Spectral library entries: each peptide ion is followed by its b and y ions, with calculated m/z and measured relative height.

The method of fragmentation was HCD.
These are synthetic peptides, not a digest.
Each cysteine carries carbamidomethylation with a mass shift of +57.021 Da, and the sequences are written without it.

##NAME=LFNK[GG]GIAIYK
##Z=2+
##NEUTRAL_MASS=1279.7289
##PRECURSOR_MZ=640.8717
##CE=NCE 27
147.113 ... 23 "y1+"
261.160 ... 33 "b2+"
310.176 ... 83 "y2+"
375.203 ... 11 "b3+"
423.260 ... 22 "y3+"
429.745 ... 1 "b7++"
453.774 ... 13 "y7++"
494.297 ... 44 "y4+"
510.795 ... 73 "y8++"
584.330 ... 85 "y9++"
607.381 ... 10 "y5+"
617.341 ... 24 "b4+"
664.403 ... 99 "y6+"
674.362 ... 9 "b5+"
787.446 ... 14 "b6+"
858.483 ... 23 "b7+"
906.541 ... 37 "y7+"
971.567 ... 33 "b8+"
1020.584 ... 100 "y8+"
1134.631 ... 9 "b9+"
1167.652 ... 13 "y9+"
$$$$

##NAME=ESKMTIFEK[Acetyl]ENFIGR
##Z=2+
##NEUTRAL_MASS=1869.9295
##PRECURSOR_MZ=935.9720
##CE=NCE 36
175.119 ... 18 "y1+"
232.140 ... 10 "y2+"
345.224 ... 8 "y3+"
476.217 ... 16 "b4+"
577.265 ... 8 "b5+"
606.336 ... 28 "y5+"
735.378 ... 7 "y6+"
905.484 ... 48 "y7+"
1034.526 ... 38 "y8+"
1181.595 ... 100 "y9+"
1294.679 ... 52 "y10+"
1395.727 ... 59 "y11+"
1526.767 ... 30 "y12+"
$$$$

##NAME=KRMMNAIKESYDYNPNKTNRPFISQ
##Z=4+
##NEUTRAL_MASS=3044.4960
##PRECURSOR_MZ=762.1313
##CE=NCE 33
147.076 ... 100 "y1+"
234.108 ... 70 "y2+"
285.203 ... 8 "b2+"
331.167 ... 6 "b5++"
366.686 ... 18 "b6++"
423.228 ... 8 "b7++"
487.275 ... 10 "b8++"
547.284 ... 8 "b4+"
551.797 ... 32 "b9++"
591.314 ... 8 "y5+"
595.313 ... 12 "b10++"
602.825 ... 6 "y10++"
651.352 ... 20 "y11++"
661.327 ... 20 "b5+"
676.844 ... 12 "b11++"
732.364 ... 70 "b6+"
734.358 ... 50 "b12++"
747.415 ... 8 "y6+"
815.889 ... 16 "b13++"
845.448 ... 66 "b7+"
861.458 ... 32 "y7+"
872.911 ... 24 "b14++"
962.505 ... 58 "y8+"
972.466 ... 10 "y16++"
973.543 ... 14 "b8+"
1036.987 ... 6 "y17++"
1090.600 ... 20 "y9+"
1093.030 ... 6 "b18++"
1102.586 ... 10 "b9+"
1204.643 ... 8 "y10+"
1301.696 ... 24 "y11+"
$$$$

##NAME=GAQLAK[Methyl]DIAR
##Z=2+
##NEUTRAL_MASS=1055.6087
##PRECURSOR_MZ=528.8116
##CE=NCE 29
129.066 ... 18 "b2+"
175.119 ... 48 "y1+"
246.156 ... 4 "y2+"
257.124 ... 67 "b3+"
308.692 ... 3 "y5++"
344.211 ... 11 "y6++"
359.240 ... 100 "y3+"
370.208 ... 17 "b4+"
400.753 ... 36 "y7++"
441.246 ... 13 "b5+"
464.782 ... 68 "y8++"
474.267 ... 24 "y4+"
500.301 ... 20 "y9++"
616.378 ... 44 "y5+"
687.415 ... 83 "y6+"
698.383 ... 83 "b7+"
800.499 ... 51 "y7+"
811.467 ... 16 "b8+"
882.504 ... 27 "b9+"
928.557 ... 8 "y8+"
$$$$